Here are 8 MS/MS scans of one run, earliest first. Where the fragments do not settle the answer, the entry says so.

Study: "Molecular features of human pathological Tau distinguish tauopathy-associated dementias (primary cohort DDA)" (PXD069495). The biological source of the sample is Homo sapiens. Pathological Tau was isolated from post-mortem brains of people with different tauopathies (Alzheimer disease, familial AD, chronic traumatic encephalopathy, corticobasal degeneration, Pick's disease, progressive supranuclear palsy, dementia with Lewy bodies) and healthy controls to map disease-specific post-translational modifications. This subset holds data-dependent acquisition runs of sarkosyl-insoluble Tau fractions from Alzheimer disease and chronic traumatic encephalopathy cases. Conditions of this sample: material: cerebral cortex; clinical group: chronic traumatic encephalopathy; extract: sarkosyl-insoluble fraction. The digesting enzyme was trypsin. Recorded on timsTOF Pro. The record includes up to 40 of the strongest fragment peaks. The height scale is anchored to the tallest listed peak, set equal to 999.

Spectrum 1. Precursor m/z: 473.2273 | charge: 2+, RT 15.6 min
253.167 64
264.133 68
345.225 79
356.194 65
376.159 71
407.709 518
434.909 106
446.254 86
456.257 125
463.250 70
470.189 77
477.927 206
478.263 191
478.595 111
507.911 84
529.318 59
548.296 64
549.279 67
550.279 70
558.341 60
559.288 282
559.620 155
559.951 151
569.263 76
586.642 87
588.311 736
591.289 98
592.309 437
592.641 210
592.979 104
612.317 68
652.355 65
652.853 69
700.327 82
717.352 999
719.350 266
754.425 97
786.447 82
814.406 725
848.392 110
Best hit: no confident match

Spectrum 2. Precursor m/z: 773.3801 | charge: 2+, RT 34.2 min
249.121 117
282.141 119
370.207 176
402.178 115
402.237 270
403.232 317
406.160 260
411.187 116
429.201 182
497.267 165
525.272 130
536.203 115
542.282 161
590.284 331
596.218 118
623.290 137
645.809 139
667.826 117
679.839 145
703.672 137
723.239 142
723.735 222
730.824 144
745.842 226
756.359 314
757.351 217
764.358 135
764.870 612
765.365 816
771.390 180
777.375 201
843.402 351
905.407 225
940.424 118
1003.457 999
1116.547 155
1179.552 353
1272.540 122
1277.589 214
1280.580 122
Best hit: EGLELPEDEEEKK selected as M+1
Confidence: 85%
Molecular formula: C65H105N15O28; Matched intensity: 25%
Ion assignments: 282.141 = b_3-H2O | 411.187 = b_4-H2O | 429.201 = b_4 | 542.282 = b_5 | 623.290 = y_10++ | 679.839 = y_11++ | 764.358 = precursor-NH3++ | 777.375 = y_6 | 1003.457 = y_8 | 1116.547 = y_9

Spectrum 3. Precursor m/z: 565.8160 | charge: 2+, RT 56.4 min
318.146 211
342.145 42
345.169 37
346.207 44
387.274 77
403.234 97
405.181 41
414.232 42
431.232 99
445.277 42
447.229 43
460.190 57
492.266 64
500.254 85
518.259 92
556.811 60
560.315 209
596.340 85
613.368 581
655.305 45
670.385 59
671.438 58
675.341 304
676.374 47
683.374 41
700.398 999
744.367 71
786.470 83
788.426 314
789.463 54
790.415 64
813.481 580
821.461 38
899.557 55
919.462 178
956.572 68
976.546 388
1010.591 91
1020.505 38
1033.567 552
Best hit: C(pam)GLDLIVQAK
Confidence: 90%
Molecular formula: C49H87N13O15S; Precursor mass error: +0.8 ppm; Matched intensity: 8%; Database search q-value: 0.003
Ion assignments: 346.207 = y_3 | 445.277 = y_4 | 460.190 = b_4 | 556.811 = precursor-H2O++ | 671.438 = y_6 | 786.470 = y_7 | 899.557 = y_8 | 956.572 = y_9

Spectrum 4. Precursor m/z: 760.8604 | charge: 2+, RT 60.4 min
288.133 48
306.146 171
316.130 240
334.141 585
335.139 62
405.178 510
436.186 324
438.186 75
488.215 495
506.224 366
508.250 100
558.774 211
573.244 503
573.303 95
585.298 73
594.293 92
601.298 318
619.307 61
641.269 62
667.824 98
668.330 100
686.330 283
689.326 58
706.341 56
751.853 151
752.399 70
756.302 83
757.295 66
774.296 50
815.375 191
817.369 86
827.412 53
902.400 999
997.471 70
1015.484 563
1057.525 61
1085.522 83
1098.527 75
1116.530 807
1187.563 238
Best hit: unassigned

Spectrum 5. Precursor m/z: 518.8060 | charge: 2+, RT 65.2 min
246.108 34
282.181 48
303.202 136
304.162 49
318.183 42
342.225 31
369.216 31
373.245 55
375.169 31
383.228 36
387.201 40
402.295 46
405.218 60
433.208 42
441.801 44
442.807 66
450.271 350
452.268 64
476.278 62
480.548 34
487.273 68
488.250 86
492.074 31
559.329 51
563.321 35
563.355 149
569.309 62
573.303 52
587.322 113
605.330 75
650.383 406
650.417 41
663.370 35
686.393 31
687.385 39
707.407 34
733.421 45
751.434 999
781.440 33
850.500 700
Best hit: SVVTSIFGVK
Confidence: 98%
Molecular formula: C48H81N11O14; Precursor mass error: +1.0 ppm; Matched intensity: 66%; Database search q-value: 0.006
Ion assignments: 282.181 = y_5++ | 303.202 = y_3 | 318.183 = int. IFG | 369.216 = b_4-H2O | 450.271 = y_4 | 563.355 = y_5 | 650.383 = y_6 | 733.421 = y_7-H2O | 751.434 = y_7 | 850.500 = y_8

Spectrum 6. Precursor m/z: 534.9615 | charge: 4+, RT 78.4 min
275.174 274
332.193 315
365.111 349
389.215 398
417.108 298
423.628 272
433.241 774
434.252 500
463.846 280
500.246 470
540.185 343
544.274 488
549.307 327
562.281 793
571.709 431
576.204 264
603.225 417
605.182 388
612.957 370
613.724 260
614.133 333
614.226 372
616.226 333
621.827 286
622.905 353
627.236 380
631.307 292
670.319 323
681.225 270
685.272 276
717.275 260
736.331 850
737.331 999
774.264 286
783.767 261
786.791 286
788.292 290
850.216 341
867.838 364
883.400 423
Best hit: no reliable match

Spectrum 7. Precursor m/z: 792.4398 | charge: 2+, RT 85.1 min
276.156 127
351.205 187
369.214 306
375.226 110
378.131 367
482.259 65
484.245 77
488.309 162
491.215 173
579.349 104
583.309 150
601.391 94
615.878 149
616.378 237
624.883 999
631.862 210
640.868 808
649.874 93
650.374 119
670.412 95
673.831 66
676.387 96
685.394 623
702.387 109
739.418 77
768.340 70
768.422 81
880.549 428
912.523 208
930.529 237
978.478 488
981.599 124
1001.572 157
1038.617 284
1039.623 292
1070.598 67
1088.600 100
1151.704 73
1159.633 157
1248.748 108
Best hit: none found

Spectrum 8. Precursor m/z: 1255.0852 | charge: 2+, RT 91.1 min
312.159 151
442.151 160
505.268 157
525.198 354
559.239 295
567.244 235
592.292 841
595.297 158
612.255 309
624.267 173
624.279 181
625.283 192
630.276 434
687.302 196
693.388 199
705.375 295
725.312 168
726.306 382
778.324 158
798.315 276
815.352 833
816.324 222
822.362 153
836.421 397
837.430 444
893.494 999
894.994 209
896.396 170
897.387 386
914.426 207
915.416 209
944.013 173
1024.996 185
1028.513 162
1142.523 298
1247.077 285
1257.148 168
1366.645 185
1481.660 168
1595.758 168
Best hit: unidentified
Some peaks fit a peptide that may have been co-isolated: AEGSDVANAVLDGADC(pam)IMLSGETAK (2+, m/z 1254.58): 559.239 = b_6 | 592.292 = y_6 | 630.276 = b_7 | 705.375 = y_7 | 815.352 = b_9 | 836.421 = y_8 | 914.426 = b_10 | 1481.660 = y_14